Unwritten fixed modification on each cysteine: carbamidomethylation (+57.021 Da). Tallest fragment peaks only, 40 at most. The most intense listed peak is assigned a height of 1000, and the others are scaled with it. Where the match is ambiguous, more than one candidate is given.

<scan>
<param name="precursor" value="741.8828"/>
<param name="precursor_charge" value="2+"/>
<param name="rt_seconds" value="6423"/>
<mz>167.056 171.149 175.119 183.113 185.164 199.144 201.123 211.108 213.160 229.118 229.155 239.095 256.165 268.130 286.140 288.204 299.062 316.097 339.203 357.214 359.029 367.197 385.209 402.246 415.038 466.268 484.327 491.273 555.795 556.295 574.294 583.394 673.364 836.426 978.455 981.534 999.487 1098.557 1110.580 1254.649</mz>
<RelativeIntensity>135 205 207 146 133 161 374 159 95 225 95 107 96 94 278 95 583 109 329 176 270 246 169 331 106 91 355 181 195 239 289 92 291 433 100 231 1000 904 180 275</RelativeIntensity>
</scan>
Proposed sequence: EVGVVYYVGDGVAR - high, 99%
Modifications: none | Elemental formula: C67H103N17O21 | Explained intensity: 61% | Bonds covered: 9 of 13 | From protein: ATP synthase subunit alpha (atpA, O66907) | Protein positions: 28-41 | Precursor neutral mass: 1481.751 Da | Termini: one end was not made by the enzyme
Explained peaks: 171.149: int VV-CO | 175.119: y1 | 199.144: int VV | 201.123: a2 | 211.108: b2-H2O | 229.118: b2 | 256.165: int VGV | 268.130: b3-H2O | 286.140: b3 | 357.214: a4 | 367.197: b4-H2O | 385.209: b4 | 402.246: y4 | 466.268: b5-H2O | 574.294: y6 | 673.364: y7 | 836.426: y8 | 999.487: y9 | 1098.557: y10 | 1254.649: y12

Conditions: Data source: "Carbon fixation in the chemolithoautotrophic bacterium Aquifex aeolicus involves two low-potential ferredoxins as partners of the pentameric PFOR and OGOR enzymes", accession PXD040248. The specimen is from Aquifex aeolicus. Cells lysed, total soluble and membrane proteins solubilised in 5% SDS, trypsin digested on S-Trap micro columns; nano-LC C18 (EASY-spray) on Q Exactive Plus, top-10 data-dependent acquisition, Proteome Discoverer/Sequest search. Sample conditions: strain: VF5; material: cells; medium: SME mineral medium with thiosulfate under H2/CO2; time: late exponential phase; extract: total protein extract (5% SDS), S-Trap digestion. The protease used was trypsin. Frag. method: HCD.